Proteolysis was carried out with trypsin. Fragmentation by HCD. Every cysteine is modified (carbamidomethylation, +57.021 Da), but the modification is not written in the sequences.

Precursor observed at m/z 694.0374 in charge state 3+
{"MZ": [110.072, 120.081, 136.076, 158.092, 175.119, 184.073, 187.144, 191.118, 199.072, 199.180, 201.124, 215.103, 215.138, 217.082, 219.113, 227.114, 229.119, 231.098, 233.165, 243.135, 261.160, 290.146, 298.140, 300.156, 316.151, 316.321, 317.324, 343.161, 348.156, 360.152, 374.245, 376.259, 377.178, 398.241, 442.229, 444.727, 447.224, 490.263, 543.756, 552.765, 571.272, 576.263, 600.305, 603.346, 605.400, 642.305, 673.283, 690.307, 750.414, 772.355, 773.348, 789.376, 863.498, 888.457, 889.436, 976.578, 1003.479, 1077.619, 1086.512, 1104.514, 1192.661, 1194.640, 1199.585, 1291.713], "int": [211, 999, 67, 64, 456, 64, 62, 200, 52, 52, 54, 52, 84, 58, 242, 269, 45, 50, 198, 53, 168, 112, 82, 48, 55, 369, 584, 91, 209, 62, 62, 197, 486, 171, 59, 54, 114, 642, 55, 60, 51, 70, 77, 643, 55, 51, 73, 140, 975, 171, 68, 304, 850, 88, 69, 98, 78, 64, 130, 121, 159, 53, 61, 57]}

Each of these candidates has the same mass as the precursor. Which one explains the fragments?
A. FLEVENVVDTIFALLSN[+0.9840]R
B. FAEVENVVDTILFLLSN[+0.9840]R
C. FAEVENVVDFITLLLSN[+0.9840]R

Choice B, FAEVENVVDTILFLLSN[+0.9840]R. Tally of matched b and y ions: 6 for A, 20 for B and 16 for C.

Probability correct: 99%
Assigned peaks: {"175.119": "y1", "290.146": "y2", "377.178": "y3", "490.263": "y4", "603.346": "y5", "750.414": "y6", "863.498": "y7", "976.578": "y8", "1077.619": "y9", "1192.661": "y10", "1291.713": "y11", "219.113": "b2", "348.156": "b3", "447.224": "b4", "576.263": "b5", "690.307": "b6", "789.376": "b7", "888.457": "b8", "1003.479": "b9", "1104.514": "b10", "158.092": "y1-NH3", "360.152": "y3-NH3", "673.283": "b6-NH3", "772.355": "b7-NH3", "1086.512": "b10-H2O", "1199.585": "b11-H2O", "191.118": "a2", "187.144": "internal TI-CO", "199.072": "internal DT-H2O", "201.124": "internal LS", "215.103": "internal VD", "215.138": "internal TI", "217.082": "internal DT", "229.119": "internal EV", "233.165": "internal LF-CO", "261.160": "internal LF", "298.140": "internal VDT-H2O", "300.156": "internal AEV", "316.151": "internal VDT", "343.161": "internal VEN", "374.245": "internal ILF", "442.229": "internal VENV", "120.081": "imm F"}